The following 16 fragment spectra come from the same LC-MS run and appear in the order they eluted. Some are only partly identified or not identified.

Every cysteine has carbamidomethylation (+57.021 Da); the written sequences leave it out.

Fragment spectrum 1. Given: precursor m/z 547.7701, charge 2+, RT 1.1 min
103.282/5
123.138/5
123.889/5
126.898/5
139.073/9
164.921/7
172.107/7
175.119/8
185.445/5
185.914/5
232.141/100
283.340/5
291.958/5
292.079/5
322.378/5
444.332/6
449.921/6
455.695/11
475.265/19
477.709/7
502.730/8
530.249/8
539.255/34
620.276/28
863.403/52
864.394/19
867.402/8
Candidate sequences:
  GR(me)GGYDKDGR	90%
Peak assignments:
- 175.119: y1 +R
- 232.141: y2 +G
- 475.265: y4 +KD
- 867.402: y8
- 620.276: b6
- 863.403: b8 +KD
- 539.255: parent-NH3^2

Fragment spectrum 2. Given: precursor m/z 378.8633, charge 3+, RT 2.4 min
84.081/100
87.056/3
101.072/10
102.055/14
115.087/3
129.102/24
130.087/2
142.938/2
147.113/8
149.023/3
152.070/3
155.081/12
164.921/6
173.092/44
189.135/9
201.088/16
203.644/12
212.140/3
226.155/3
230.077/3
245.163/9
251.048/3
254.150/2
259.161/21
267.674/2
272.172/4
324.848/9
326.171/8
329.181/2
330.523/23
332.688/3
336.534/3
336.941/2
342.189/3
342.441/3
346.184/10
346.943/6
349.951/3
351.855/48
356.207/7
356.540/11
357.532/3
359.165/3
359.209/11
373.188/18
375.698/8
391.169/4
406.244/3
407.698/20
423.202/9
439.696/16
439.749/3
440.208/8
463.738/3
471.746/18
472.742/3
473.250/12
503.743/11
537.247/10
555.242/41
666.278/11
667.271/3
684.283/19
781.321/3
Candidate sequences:
  KKPPM(ox)NSM(ox)R(me)	99%
Peak assignments:
- 189.135: y1 +R(me)
- 423.202: y3 +SM(ox)
- 537.247: y4 +N
- 684.283: y5 +M(ox)
- 391.169: y6^2 +P
- 439.696: y7^2 +P
- 503.743: y8^2 +K
- 129.102: b2^2 +KK
- 226.155: b4^2 +PP
- 272.172: y2-CH4SO
- 473.250: y4-CH4SO
- 407.698: y7-CH4SO^2
- 471.746: y8-CH4SO^2
- 357.532: parent-CH4SO^3
- 373.188: parent-NH3^3
- 84.081: imm. K-NH3
- 87.056: imm. N

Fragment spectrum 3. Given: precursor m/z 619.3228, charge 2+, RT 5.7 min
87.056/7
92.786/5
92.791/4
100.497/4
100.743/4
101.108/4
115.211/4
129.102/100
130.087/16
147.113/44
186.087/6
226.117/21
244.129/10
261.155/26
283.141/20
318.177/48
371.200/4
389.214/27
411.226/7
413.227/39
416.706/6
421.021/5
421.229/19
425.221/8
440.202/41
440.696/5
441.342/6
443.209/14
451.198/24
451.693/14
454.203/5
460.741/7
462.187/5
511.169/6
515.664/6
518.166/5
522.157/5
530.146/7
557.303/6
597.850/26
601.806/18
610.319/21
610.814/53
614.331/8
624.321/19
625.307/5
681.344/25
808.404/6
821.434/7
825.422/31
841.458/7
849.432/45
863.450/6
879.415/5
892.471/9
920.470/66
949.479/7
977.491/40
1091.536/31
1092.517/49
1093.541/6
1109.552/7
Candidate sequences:
  GGAARPNGPAAGNK	99%
Peak assignments:
- 147.113: y1 +K
- 261.155: y2 +N
- 318.177: y3 +G
- 389.214: y4 +A
- 557.303: y6 +PA
- 614.331: y7 +G
- 825.422: y9 +PN
- 186.087: b3 +GGA
- 413.227: b5 +AR
- 624.321: b7 +PN
- 681.344: b8 +G
- 849.432: b10 +PA
- 425.221: b10^2
- 920.470: b11 +A
- 460.741: b11^2
- 977.491: b12 +G
- 1091.536: b13 +N
- 129.102: y1-H2O
- 130.087: y1-NH3
- 244.129: y2-NH3
- 416.706: b10-NH3^2
- 87.056: a2
- 821.434: a10
- 892.471: a11
- 610.319: parent-H2O^2
- 610.814: parent-NH3^2
- 226.117: int(GPA)
- 101.108: imm. K

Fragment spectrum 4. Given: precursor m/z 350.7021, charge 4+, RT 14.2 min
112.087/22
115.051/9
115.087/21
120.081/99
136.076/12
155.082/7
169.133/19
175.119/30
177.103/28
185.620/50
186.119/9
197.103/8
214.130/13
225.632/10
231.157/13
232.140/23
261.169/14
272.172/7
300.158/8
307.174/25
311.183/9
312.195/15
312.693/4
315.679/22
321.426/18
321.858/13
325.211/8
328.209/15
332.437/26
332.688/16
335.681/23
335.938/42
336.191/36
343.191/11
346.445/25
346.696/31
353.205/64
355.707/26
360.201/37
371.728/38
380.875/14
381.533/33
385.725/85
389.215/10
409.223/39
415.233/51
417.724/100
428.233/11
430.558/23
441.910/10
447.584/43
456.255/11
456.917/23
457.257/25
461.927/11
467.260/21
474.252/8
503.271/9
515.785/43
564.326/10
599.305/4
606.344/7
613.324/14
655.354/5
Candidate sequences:
  RGRPVGFPMR(me)GR	99%
Peak assignments:
- 175.119: y1 +R
- 232.140: y2 +G
- 315.679: y5^2 +PMR(me)
- 389.215: y6^2 +F
- 417.724: y7^2 +G
- 467.260: y8^2 +V
- 515.785: y9^2 +P
- 415.233: y11^3 +GR
- 214.130: b2 +RG
- 185.620: b3^2 +R
- 312.195: b6^2 +PVG
- 385.725: b7^2 +F
- 613.324: y5-NH3
- 197.103: b2-NH3
- 353.205: b3-NH3
- 225.632: b4-NH3^2
- 606.344: b6-NH3
- 346.445: parent-NH3^4
- 311.183: int(GRP)
- 112.087: imm. R-NH3
- 120.081: imm. F
- 186.119: b3^2 M+1
- 346.696: parent-NH3^4 M+1

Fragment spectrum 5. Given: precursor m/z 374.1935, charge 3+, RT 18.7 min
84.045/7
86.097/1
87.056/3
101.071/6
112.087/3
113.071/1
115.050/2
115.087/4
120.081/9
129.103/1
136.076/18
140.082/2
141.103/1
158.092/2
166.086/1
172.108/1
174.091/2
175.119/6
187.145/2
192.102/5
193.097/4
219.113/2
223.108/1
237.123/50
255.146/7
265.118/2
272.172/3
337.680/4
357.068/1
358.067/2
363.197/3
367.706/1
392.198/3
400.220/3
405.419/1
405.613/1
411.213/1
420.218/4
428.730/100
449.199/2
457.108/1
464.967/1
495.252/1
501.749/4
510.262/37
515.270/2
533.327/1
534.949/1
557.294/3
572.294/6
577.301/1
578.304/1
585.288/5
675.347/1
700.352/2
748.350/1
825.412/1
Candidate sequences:
  TYGGR(me)GGWPR	99%
Peak assignments:
- 175.119: y1 +R
- 272.172: y2 +P
- 515.270: y4 +GW
- 572.294: y5 +G
- 400.220: y7^2 +GR(me)
- 428.730: y8^2 +G
- 510.262: y9^2 +Y
- 265.118: b2 +TY
- 158.092: y1-NH3
- 255.146: y2-NH3
- 363.197: y6-NH3^2
- 420.218: y8-NH3^2
- 501.749: y9-NH3^2
- 237.123: a2
- 87.056: int(GG-CO)
- 115.050: int(GG)
- 112.087: imm. R-NH3
- 136.076: imm. Y

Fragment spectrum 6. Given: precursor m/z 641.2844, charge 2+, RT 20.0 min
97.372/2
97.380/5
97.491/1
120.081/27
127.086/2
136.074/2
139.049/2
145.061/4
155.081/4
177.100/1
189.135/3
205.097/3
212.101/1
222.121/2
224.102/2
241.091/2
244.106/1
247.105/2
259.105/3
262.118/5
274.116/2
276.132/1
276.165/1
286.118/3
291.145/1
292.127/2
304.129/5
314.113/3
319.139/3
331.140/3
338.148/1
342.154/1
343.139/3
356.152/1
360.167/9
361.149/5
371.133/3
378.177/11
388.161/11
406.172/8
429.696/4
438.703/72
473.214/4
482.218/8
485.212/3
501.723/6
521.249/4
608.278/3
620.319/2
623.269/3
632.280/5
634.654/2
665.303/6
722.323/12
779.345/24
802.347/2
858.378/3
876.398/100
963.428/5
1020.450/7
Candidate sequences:
  GGFGSPGGGSGGMSR(me)	99%
Peak assignments:
- 189.135: y1 +R(me)
- 276.165: y2 +S
- 521.249: y5 +GGM
- 608.278: y6 +S
- 665.303: y7 +G
- 722.323: y8 +G
- 779.345: y9 +G
- 876.398: y10 +P
- 438.703: y10^2
- 963.428: y11 +S
- 482.218: y11^2
- 1020.450: y12 +G
- 262.118: b3 +GGF
- 319.139: b4 +G
- 406.172: b5 +S
- 429.696: y10-H2O^2
- 473.214: y11-H2O^2
- 501.723: y12-H2O^2
- 244.106: b3-H2O
- 388.161: b5-H2O
- 485.212: b6-H2O
- 291.145: a4
- 378.177: a5
- 632.280: parent-H2O^2
- 127.086: int(PG-CO)
- 145.061: int(GS)
- 155.081: int(PG)
- 177.100: int(GF-CO)
- 205.097: int(GF)
- 212.101: int(PGG)
- 259.105: int(GGGS)
- 274.116: int(FGS-H2O)
- 292.127: int(FGS)
- 120.081: imm. F

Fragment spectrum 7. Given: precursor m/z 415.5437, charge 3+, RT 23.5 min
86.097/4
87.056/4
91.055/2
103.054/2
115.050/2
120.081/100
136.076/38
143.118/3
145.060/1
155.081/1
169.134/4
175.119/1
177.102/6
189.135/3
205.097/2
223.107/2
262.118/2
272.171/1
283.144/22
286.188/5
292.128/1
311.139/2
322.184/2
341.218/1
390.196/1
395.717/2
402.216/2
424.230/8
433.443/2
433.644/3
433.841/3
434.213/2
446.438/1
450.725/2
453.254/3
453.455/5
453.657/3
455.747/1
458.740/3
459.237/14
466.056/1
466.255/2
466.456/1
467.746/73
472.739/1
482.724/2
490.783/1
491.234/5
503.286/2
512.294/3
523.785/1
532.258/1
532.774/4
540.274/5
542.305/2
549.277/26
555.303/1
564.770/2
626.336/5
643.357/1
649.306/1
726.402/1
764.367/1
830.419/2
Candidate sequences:
  FYSGFNSR(me)PR	75%
  FYSGFNSRPR(me)	20%
The peaks do not settle the modification site.
Peak assignments (top candidate):
- 175.119: y1 +R
- 272.171: y2 +P
- 643.357: y5 +NSR(me)
- 322.184: y5^2
- 395.717: y6^2 +F
- 424.230: y7^2 +G
- 467.746: y8^2 +S
- 549.277: y9^2 +Y
- 311.139: b2 +FY
- 512.294: y4-NH3
- 626.336: y5-NH3
- 830.419: y7-NH3
- 458.740: y8-H2O^2
- 459.237: y8-NH3^2
- 540.274: y9-H2O^2
- 283.144: a2
- 145.060: int(SG)
- 177.102: int(GF-CO)
- 205.097: int(GF)
- 262.118: int(FN)
- 292.128: int(SGF)
- 87.056: imm. N
- 120.081: imm. F
- 136.076: imm. Y

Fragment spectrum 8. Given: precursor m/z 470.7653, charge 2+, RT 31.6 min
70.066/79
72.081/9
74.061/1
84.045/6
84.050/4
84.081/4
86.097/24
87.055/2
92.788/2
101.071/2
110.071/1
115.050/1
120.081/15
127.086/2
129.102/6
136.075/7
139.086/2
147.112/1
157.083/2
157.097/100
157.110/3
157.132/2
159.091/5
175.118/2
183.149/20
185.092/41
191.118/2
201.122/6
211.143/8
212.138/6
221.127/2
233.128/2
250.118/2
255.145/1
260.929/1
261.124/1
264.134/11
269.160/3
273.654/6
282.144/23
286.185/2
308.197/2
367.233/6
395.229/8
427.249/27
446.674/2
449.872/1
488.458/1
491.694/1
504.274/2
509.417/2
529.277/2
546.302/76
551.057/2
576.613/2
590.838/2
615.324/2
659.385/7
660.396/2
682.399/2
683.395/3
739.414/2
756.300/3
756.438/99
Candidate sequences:
  SPPIPYPR(me)	95%
Peak assignments:
- 286.185: y2 +PR(me)
- 546.302: y4 +PY
- 273.654: y4^2
- 659.385: y5 +I
- 756.438: y6 +P
- 427.249: y7^2 +P
- 185.092: b2 +SP
- 282.144: b3 +P
- 395.229: b4 +I
- 269.160: y2-NH3
- 529.277: y4-NH3
- 739.414: y6-NH3
- 264.134: b3-H2O
- 157.097: a2
- 367.233: a4
- 183.149: int(PI-CO)
- 211.143: int(PI)
- 233.128: int(PY-CO)
- 261.124: int(PY)
- 308.197: int(PPI)
- 70.066: imm. P
- 86.097: imm. L/I
- 136.075: imm. Y

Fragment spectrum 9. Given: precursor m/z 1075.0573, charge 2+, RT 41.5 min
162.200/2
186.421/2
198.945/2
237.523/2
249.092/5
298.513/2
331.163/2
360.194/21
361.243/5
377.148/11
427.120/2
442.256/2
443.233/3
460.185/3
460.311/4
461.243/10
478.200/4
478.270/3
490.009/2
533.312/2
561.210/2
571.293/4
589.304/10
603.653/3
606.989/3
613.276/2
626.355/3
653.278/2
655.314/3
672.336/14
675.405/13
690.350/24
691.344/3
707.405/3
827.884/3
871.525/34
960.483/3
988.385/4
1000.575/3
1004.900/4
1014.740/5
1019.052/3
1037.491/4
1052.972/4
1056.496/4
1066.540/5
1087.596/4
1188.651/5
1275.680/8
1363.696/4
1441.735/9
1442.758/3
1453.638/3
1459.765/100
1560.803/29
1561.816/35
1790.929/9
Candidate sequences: unidentified

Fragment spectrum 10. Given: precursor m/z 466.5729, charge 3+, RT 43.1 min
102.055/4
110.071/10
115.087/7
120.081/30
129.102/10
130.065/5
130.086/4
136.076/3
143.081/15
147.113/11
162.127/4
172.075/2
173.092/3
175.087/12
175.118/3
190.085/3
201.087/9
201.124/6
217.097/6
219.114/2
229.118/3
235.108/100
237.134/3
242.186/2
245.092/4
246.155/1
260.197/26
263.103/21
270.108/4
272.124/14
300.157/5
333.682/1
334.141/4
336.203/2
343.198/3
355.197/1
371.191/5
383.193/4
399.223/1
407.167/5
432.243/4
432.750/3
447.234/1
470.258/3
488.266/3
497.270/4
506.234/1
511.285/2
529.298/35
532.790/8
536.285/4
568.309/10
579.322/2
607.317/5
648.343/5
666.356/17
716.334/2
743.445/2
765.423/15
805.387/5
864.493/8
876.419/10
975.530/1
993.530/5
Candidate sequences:
  DFAAEVVHPGDLK	99%
Peak assignments:
- 147.113: y1 +K
- 260.197: y2 +L
- 432.243: y4 +GD
- 529.298: y5 +P
- 666.356: y6 +H
- 333.682: y6^2
- 765.423: y7 +V
- 864.493: y8 +V
- 432.750: y8^2
- 993.530: y9 +E
- 497.270: y9^2
- 532.790: y10^2 +A
- 568.309: y11^2 +A
- 263.103: b2 +DF
- 334.141: b3 +A
- 129.102: y1-H2O
- 130.086: y1-NH3
- 242.186: y2-H2O
- 511.285: y5-H2O
- 648.343: y6-H2O
- 975.530: y9-H2O
- 488.266: y9-H2O^2
- 245.092: b2-H2O
- 235.108: a2
- 115.087: int(AA-CO)
- 143.081: int(AA)
- 173.092: int(AE-CO)
- 201.087: int(AE)
- 201.124: int(EV-CO)
- 219.114: int(FA)
- 229.118: int(EV)
- 237.134: int(VH)
- 270.108: int(PGD)
- 272.124: int(AAE)
- 300.157: int(AEV)
- 336.203: int(VVH)
- 371.191: int(AAEV)
- 383.193: int(PGDL)
- 399.223: int(AEVV)
- 407.167: int(HPGD)
- 102.055: imm. E
- 110.071: imm. H
- 120.081: imm. F

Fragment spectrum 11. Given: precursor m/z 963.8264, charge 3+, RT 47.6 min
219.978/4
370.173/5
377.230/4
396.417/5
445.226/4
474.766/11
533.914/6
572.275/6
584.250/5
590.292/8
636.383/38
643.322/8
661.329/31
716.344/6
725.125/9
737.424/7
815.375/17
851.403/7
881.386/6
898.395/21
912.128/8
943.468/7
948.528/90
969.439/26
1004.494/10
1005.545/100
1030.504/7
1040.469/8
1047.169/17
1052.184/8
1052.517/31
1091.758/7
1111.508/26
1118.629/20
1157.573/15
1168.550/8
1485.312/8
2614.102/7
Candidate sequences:
  AGFQSVAPSGGAGASGGAGAAAALGPGGTPGPPVR(me)	60%
Peak assignments:
- 636.383: y6
- 737.424: y7 +T
- 948.528: y10 +PGG
- 474.766: y10^2
- 1005.545: y11 +G
- 1118.629: y12 +L
- 590.292: b6
- 661.329: b7 +A
- 643.322: b7-H2O
- 370.173: int(PSGGA)

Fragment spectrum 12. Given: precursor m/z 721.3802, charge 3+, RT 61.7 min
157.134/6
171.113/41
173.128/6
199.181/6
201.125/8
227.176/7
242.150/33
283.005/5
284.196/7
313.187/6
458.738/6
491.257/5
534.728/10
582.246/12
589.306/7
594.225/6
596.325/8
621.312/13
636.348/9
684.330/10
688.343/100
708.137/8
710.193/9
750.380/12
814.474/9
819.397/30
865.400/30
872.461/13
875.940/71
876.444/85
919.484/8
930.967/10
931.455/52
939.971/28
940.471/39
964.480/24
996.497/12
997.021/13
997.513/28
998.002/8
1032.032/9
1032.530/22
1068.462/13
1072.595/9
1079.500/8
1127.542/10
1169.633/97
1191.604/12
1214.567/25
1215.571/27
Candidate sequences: not identified

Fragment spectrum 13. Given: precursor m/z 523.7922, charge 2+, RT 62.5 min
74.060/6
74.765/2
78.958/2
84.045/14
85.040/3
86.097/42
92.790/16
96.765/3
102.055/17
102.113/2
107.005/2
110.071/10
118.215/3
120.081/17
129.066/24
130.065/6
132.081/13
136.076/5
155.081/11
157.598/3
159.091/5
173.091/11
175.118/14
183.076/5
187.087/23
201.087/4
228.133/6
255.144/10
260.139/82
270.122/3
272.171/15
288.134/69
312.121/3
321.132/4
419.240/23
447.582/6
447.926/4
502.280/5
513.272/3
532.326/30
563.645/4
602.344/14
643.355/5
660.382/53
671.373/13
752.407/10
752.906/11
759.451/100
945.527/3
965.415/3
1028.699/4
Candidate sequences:
  TWVQLFPR	99%
Peak assignments:
- 175.118: y1 +R
- 272.171: y2 +P
- 419.240: y3 +F
- 532.326: y4 +L
- 660.382: y5 +Q
- 759.451: y6 +V
- 945.527: y7 +W
- 288.134: b2 +TW
- 255.144: y2-NH3
- 643.355: y5-NH3
- 270.122: b2-H2O
- 74.060: a1
- 260.139: a2
- 228.133: int(VQ)
- 84.045: imm. Q-NH3
- 86.097: imm. L/I
- 120.081: imm. F
- 159.091: imm. W

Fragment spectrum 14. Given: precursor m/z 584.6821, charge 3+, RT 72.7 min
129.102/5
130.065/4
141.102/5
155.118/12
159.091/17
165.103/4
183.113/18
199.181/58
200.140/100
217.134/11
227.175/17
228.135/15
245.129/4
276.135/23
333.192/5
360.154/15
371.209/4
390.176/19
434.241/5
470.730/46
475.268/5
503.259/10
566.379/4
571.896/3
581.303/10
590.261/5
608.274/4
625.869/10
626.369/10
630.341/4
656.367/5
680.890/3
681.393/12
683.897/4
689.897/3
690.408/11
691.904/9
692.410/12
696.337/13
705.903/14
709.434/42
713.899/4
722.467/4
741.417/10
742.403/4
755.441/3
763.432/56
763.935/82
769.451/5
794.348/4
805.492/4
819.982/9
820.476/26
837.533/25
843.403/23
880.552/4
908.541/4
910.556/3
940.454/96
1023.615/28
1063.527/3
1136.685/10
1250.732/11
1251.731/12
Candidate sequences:
  LLFQNLWKPR(me)LNVP	99%
Peak assignments:
- 709.434: y6
- 837.533: y7 +K
- 1023.615: y8 +W
- 1136.685: y9 +L
- 1250.732: y10 +N
- 625.869: y10^2
- 689.897: y11^2 +Q
- 763.432: y12^2 +F
- 819.982: y13^2 +L
- 227.175: b2 +LL
- 769.451: b12^2
- 692.410: y6-NH3
- 681.393: y11-NH3^2
- 199.181: a2
- 390.176: int(FQN)
- 503.259: int(LFQN)
- 159.091: imm. W
- 626.369: y10^2 M+1
- 763.935: y12^2 M+1
- 1251.731: y10 M+1

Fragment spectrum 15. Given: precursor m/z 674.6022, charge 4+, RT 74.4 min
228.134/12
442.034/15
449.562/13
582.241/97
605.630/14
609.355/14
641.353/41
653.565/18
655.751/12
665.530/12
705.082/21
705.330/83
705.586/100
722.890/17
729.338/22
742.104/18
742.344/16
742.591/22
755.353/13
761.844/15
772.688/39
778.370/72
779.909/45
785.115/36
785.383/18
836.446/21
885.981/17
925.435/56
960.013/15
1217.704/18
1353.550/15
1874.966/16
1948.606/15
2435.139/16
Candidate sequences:
  HCGNIPVFVINYPLTLKPFYM(ox)R	90%
Peak assignments:
- 729.338: y5
- 641.353: y10^2
- 722.890: y11^2 +Y
- 779.909: y12^2 +N
- 836.446: y13^2 +I
- 885.981: y14^2 +V
- 582.241: b5
- 778.370: b7 +PV
- 925.435: b8 +F
- 1217.704: y10-CH4SO
- 609.355: y10-CH4SO^2

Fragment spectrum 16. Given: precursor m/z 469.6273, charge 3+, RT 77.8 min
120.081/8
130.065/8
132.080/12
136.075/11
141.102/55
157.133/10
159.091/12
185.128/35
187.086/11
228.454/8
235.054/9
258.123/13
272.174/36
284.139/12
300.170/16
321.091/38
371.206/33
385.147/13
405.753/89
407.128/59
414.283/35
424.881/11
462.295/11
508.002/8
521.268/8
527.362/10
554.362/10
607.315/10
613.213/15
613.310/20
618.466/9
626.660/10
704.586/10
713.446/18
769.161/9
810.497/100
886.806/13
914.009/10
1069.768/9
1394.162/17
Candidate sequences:
  LWALIPWLPR(me)K	98%
Peak assignments:
- 414.283: y3 +PR(me)K
- 527.362: y4 +L
- 713.446: y5 +W
- 810.497: y6 +P
- 405.753: y6^2
- 462.295: y7^2 +I
- 554.362: y9^2 +AL
- 300.170: b2 +LW
- 371.206: b3 +A
- 272.174: a2
- 157.133: int(AL-CO)
- 185.128: int(AL)
- 258.123: int(WA)
- 284.139: int(PW)
- 159.091: imm. W

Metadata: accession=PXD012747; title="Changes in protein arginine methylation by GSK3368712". Sample source (organism): Homo sapiens. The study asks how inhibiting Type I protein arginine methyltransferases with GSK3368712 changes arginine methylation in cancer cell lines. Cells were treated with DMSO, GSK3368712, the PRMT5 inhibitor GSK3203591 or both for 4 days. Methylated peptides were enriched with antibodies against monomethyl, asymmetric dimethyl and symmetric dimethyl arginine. The proteins underwent trypsin digestion. Fragmentation technique: HCD.